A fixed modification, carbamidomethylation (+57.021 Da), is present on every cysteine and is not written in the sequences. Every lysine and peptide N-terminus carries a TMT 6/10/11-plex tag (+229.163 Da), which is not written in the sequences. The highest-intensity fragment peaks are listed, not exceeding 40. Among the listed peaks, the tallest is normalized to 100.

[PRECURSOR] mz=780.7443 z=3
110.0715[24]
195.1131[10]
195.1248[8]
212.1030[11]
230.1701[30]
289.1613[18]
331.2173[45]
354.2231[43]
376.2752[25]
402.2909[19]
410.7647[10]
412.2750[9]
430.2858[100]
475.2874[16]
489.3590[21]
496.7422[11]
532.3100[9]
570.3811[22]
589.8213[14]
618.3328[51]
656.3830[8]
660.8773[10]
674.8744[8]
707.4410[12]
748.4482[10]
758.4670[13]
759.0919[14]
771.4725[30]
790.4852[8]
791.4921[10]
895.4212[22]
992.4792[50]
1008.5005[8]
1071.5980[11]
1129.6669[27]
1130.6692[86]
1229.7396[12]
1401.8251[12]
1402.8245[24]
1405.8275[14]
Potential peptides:
1) GLGIHIENDGLPGTLYGDGGR, probability 0.99
Mods: only the fixed ones; Molecular formula: C99[13C]4H163N28[15N]O33; Theoretical neutral mass: 2339.2073 Da; Error: +1.6 ppm; Matched intensity: 38%; Backbone bonds with an ion: 10 of 20; Neutral mass: 2339.211 Da; Residues whose order the peaks leave open: G1-I4, G13-D18, G19-R21
Peak identities: 618.33 -> b10^2+, 992.48 -> y10, 354.22 -> b5^2+, 230.17 -> whole tag, 110.07 -> imm. H, 570.38 -> b4, 895.42 -> y9, 289.16 -> y3, 475.29 -> b7^2+, 589.82 -> b9^2+, 707.44 -> b5, 496.74 -> y10^2+, 410.76 -> b6^2+, 532.31 -> b8^2+, 674.87 -> b11^2+

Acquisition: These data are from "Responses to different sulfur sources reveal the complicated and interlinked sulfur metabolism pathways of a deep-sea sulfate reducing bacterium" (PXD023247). Taxon: Oceanidesulfovibrio marinus. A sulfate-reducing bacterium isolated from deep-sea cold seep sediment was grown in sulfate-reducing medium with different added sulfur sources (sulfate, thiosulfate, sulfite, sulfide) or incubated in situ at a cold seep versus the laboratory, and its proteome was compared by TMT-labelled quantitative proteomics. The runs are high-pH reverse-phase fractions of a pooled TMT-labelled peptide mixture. The sample: run type: fraction series; strain: CS1; material: cells. Cleaved with trypsin. Instrument used: Q Exactive Plus. Fragmentation used: HCD.